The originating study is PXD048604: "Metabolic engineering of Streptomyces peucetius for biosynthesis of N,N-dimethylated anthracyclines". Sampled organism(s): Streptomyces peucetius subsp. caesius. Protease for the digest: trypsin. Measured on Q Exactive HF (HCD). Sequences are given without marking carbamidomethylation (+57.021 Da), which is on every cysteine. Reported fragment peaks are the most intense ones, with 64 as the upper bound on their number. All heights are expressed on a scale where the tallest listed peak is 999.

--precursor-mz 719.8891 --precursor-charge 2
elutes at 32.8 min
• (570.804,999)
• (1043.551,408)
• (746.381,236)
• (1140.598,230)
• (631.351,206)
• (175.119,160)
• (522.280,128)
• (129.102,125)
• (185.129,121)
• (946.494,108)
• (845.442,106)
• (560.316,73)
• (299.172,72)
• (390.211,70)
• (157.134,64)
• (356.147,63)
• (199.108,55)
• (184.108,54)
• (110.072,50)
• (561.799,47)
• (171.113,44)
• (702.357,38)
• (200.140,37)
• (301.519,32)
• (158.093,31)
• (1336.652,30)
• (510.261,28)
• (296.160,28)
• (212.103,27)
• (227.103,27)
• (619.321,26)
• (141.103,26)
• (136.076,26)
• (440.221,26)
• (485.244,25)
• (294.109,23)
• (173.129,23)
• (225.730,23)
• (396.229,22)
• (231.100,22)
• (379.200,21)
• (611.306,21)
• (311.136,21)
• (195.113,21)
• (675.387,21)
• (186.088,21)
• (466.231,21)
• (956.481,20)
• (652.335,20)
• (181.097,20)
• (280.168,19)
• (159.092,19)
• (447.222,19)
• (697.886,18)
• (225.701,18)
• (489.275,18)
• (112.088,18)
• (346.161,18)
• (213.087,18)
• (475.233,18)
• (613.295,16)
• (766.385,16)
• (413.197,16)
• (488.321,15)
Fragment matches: y1 +R 175.119, y3 +SQ 390.211, y4 +V 489.275, y5 +A 560.316, y6 +A 631.351, y7 +D 746.381, y8 +V 845.442, y9 +T 946.494, y10 +P 1043.551, y10++ 522.280, y11 +P 1140.598, y11++ 570.804, b2 +LA 185.129, b3 +N 299.172, b4 +P 396.229, y1-NH3 158.093, y11-H2O++ 561.799, y12-NH3++ 619.321, b4-NH3 379.200, b7-H2O 675.387, a2 157.134, int(AV) 171.113, int(PT-H2O) 181.097, int(NP-CO) 184.108, int(AN) 186.088, int(PP) 195.113, int(PT) 199.108, int(NP) 212.103, int(PPT) 296.160, immonium R-NH3 112.088
Candidates:
1. LANPPTVDAAVSQR: very strong, 99%
Precursor error: +4.2 ppm
Bonds covered: 11 of 13
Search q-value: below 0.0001
Taxon: Streptomyces peucetius
Neutral mass: 1437.764 Da